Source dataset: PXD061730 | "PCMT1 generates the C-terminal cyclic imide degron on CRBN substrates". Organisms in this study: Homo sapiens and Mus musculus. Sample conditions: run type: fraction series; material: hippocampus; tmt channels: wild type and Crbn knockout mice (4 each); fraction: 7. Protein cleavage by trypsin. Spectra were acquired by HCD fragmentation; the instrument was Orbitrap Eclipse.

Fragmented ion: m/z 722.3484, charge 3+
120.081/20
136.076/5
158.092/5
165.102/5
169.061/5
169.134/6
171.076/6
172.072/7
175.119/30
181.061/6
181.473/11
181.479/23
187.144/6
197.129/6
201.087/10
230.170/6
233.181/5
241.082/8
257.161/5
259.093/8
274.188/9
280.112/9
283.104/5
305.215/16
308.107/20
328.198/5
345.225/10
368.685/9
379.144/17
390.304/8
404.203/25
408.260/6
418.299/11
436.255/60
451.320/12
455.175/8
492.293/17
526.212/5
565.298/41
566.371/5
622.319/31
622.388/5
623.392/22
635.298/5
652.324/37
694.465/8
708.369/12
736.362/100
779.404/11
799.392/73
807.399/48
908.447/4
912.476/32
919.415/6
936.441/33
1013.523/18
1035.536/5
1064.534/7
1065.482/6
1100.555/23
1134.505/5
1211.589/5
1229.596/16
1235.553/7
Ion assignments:
y1: 175.119
y2: 274.188
y3: 345.225
y4: 492.293
y5: 652.324
y6: 799.392
y7: 912.476
y8: 1013.523
y9: 1100.555
y10: 1229.596
b1: 436.255
b2: 565.298
b3: 622.319
b4: 736.362
b5: 807.399
b6: 936.441
b7: 1065.482
y1-17: 158.092
y2-17: 257.161
y3-17: 328.198
y5-17: 635.298
y10-18: 1211.589
b6-17: 919.415
b8-18: 1134.505
b9-18: 1235.553
a1: 408.260
a4: 708.369
a5: 779.404
a6: 908.447
int. GN: 172.072
int. AE: 201.087
int. EE-18: 241.082
int. EE: 259.093
int. FC[+57.0215]-28: 280.112
int. FC[+57.0215]: 308.107
int. C[+57.0215]FA: 379.144
int. FC[+57.0215]F: 455.175
int. FC[+57.0215]FA: 526.212
immonium F: 120.081
cleaved tag: 305.215
Sequences that fit:
1) [+304.2071]-MEGNAEESTLFC[+57.0215]FAVR [0.99]
Elemental formula: C87[13C]7H146N22[15N]2O30S2
Theoretical neutral mass: 2164.0254 Da
Explained intensity: 79%
Backbone bonds with an ion: 15 of 15
Precursor neutral mass: 2164.023 Da